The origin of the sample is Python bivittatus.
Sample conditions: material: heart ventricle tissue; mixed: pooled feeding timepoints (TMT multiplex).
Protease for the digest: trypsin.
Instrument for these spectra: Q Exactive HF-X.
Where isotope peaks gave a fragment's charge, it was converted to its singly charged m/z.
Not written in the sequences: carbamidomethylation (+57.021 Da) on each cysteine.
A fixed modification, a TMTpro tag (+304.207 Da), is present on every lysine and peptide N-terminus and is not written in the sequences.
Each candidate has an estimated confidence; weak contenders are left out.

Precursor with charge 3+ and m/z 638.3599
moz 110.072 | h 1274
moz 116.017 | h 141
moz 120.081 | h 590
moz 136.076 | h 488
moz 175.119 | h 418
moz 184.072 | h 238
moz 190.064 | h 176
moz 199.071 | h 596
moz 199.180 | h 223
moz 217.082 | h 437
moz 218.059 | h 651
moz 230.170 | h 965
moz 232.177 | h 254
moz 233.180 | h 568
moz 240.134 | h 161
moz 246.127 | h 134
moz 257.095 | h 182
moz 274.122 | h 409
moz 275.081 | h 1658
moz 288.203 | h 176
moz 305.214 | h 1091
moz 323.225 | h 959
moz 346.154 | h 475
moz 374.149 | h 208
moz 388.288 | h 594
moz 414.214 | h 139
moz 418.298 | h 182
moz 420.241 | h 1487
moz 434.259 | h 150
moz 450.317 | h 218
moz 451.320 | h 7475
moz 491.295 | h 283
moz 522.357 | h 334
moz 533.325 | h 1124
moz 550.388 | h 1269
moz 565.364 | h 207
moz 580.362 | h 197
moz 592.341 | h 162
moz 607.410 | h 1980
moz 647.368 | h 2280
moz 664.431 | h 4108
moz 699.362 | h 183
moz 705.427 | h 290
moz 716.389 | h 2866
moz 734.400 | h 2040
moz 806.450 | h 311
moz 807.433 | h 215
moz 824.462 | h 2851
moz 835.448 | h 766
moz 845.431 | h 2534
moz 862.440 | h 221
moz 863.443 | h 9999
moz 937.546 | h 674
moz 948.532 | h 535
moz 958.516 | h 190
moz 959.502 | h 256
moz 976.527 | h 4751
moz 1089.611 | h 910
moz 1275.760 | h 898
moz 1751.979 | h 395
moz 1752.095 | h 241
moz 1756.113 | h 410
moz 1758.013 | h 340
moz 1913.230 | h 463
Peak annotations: y_1 +K at 451.320 | y_2 +V at 550.388 | y_3 +G at 607.410 | y_4 +G at 664.431 | y_5 +C at 824.462 | y_6 +I at 937.546 | b_1 +D at 420.241 | b_2 +I at 533.325 | b_3 +N at 647.368 | b_4 +S at 734.400 | b_5 +E at 863.443 | b_6 +I at 976.527 | b_7 +I at 1089.611 | y_5-NH3 at 807.433 | b_4-H2O at 716.389 | b_5-H2O at 845.431 | b_6-H2O at 958.516 | b_6-NH3 at 959.502 | a_5 at 835.448 | a_6 at 948.532 | internal CG-CO at 190.064 | internal SE-H2O at 199.071 | internal SE at 217.082 | internal CG at 218.059 | internal IC-CO at 246.127 | internal IC at 274.122 | internal CGG at 275.081 | internal CGGV at 374.149 | intact tag at 305.214
Best candidate: DINSEIICGGVK - 99%
PTMs: only the fixed ones; Elemental formula: C70[13C]14H143N17[15N]4O26S; Error: -0.3 ppm; Intensity explained: 80%; Source protein: Complement C3 (C3, A0A9F2KVZ1); Species: Python bivittatus; Measured neutral mass: 1912.058 Da